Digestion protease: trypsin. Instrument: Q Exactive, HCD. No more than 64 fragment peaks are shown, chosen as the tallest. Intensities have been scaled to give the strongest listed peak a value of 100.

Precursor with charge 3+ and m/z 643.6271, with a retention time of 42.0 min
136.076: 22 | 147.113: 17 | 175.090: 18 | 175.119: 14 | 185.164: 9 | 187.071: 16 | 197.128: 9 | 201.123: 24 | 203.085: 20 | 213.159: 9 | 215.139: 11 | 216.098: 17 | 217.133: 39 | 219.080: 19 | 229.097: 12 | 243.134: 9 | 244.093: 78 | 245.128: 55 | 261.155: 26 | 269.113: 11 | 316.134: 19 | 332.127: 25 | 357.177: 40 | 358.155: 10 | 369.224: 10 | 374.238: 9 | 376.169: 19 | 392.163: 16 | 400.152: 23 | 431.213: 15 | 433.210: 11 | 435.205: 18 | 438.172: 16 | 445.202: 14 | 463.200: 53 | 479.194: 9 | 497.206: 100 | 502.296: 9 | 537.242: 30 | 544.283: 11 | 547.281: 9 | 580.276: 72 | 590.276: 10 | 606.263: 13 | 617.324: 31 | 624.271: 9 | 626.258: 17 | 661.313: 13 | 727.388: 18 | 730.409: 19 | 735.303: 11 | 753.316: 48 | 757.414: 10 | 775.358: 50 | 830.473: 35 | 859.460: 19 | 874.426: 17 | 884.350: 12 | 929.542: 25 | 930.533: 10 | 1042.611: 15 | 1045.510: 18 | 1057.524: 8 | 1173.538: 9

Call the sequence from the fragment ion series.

With m/z 643.6271 and charge 3+, the precursor has a neutral mass of 1927.859 Da.

y fragments, read from the C-terminus, starting with one water and one proton (19.018):
y1 147.113: +128.095 = K
y2 261.155: +114.042 = N
y3 374.238: +113.083 = L/I
y4 502.296: +128.058 = Q
y5 617.324: +115.028 = D
y6 730.409: +113.085 = L/I
y7 859.460: +129.051 = perhaps E
y9 1045.510: +186.050 = a gap, perhaps A + D, or E + G
The gap from the last y ion to the whole peptide (MH+) is 883.36, which corresponds to unidentified residues

b ladder, starting at 1.007 for a proton, read from the N-terminus:
b ion 438.172: +437.165 = unidentified residues
b ion 537.242: +99.070 = V
b ion 624.271: +87.029 = S
b ion 753.316: +129.045 = E
b ion 884.350: +131.034 = M

Together the steps give <437.165>VSEM<186.050><129.051>LDQLNK, with each open stretch written as its mass. I and L are not distinguished.

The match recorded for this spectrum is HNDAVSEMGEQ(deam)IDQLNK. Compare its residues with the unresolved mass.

Gap 437.165 -> HNDA (437.166)
Gap 186.050 -> GE (186.064)
Gap 129.051 -> Q(deam) (129.043)
Its calculated mass is 1927.858 Da, and the precursor gives 1927.859.

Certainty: very strong, 99%
Interpreted peaks: 147.113: y_1, 261.155: y_2, 374.238: y_3, 502.296: y_4, 617.324: y_5, 730.409: y_6, 859.460: y_7, 1045.510: y_9, 438.172: b_4, 537.242: b_5, 624.271: b_6, 753.316: b_7, 884.350: b_8, 580.276: y_10-NH3(2+), 606.263: b_6-H2O, 735.303: b_7-H2O, 357.177: int. IDQ